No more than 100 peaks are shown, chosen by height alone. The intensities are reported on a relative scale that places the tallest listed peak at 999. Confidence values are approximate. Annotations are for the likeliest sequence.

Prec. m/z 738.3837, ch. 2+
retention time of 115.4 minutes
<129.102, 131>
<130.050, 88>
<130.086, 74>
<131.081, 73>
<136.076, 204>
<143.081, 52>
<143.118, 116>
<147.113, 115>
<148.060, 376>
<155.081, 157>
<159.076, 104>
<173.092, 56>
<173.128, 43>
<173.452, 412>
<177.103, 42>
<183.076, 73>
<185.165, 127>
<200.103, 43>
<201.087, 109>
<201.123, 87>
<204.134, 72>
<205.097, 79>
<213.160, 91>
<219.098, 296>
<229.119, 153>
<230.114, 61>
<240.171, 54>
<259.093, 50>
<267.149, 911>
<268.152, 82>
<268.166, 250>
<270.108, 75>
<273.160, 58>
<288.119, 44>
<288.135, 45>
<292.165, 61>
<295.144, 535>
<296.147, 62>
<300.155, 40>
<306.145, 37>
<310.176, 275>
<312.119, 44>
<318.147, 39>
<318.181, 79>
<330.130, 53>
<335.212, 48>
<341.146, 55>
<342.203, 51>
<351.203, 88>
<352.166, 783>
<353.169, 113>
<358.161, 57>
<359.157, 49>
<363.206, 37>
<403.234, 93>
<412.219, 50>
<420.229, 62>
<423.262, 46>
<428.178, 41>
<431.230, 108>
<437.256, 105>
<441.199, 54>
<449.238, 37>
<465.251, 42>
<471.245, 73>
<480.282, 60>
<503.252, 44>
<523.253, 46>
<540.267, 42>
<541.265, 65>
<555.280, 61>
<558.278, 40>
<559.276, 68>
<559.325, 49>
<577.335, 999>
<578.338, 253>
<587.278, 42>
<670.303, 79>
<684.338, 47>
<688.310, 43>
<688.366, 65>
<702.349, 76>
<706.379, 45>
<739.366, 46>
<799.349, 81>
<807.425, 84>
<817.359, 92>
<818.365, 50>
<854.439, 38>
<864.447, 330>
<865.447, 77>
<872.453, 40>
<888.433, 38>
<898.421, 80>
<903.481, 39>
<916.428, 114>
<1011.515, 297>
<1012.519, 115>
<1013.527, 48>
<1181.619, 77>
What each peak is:
147.11	y1 +K
310.18	y2 +Y
423.26	y3 +I
480.28	y4 +G
577.34	y5 +P
706.38	y6 +E
807.43	y7 +T
864.45	y8 +G
1011.52	y9 +F
1181.62	y11 +GL
295.14	b2 +FF
352.17	b3 +G
465.25	b4 +L
129.10	y1-H2O
130.09	y1-NH3
292.17	y2-H2O
688.37	y6-H2O
267.15	a2
437.26	a4
155.08	internal-PG
177.10	internal-FG-CO
205.10	internal-FG
268.17	internal-PGI
270.11	internal-GTE-H2O
288.12	internal-GTE
288.14	internal-FGT-H2O
306.15	internal-FGT
318.18	internal-FGL
431.23	internal-PGIY
136.08	immonium Y
268.15	a2 isotope
296.15	b2 isotope
353.17	b3 isotope
578.34	y5 isotope
865.45	y8 isotope
1012.52	y9 isotope
1013.53	y9 2nd isotope
What it could be:
1) FFGLFGTEPGIYK | secure, 99%
Elemental formula: C74H102N14O18
Explained intensity: 59%
Protein: R3H domain protein (HMPREF0397_1504, D5RE69)
Location: 47-59
Observed mass: 1474.753 Da
Probably mixed in: SAAESIEEVIVEAE [z=2] - y1 148.06, b2 159.08, y2 219.10, b3 230.11, b4 359.16, b6 559.28, b8 817.36, b9 916.43

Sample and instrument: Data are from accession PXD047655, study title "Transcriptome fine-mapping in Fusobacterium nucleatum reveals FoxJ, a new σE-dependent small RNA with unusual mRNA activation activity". The sample was obtained from Fusobacterium nucleatum subsp. nucleatum ATCC 23726. Recorded for this sample: strain: ATCC 23726; material: cells; genome: NZ_CP028109.1. The proteins had been digested by trypsin. Fragmentation: HCD; instrument: Orbitrap Fusion.